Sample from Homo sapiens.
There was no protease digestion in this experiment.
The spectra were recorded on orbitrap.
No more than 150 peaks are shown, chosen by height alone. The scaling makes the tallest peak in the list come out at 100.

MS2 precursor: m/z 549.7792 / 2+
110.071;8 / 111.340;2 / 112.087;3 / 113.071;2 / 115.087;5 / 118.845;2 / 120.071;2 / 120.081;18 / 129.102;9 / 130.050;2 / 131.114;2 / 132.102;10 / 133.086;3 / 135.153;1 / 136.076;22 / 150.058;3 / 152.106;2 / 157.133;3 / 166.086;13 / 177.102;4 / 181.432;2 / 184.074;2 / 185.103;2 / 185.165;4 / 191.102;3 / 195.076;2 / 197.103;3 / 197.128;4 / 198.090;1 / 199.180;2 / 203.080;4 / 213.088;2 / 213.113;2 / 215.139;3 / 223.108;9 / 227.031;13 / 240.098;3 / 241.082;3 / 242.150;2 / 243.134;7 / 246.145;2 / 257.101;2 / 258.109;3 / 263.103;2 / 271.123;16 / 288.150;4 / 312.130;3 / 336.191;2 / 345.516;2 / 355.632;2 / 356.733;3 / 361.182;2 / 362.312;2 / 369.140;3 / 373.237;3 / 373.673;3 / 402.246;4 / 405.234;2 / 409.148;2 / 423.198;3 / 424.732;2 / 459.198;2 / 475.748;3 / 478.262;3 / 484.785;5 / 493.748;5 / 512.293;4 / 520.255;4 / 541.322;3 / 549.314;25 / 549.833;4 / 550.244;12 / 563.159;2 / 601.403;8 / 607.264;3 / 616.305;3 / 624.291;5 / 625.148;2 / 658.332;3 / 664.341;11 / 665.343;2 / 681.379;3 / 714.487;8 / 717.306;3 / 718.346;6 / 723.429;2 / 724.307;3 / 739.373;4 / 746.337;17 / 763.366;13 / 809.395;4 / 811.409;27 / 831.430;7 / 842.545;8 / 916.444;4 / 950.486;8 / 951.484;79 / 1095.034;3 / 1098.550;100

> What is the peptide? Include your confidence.
MRFDGRLGF
How sure: almost certain

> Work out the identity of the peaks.
112.087: imm(R-NH3)
120.081: imm(F)
166.086: y(1)
223.108: y(2)
271.123: b(2)-NH3
288.150: b(2)
336.191: y(3)
373.673: b(6)-NH3^2
475.748: y(8)-NH3^2
607.264: b(5)
664.341: y(6)
665.343: y(6) M+1
746.337: b(6)-NH3
763.366: b(6)
811.409: y(7)
916.444: b(8)-NH3
950.486: y(8)-NH3
1098.550: prec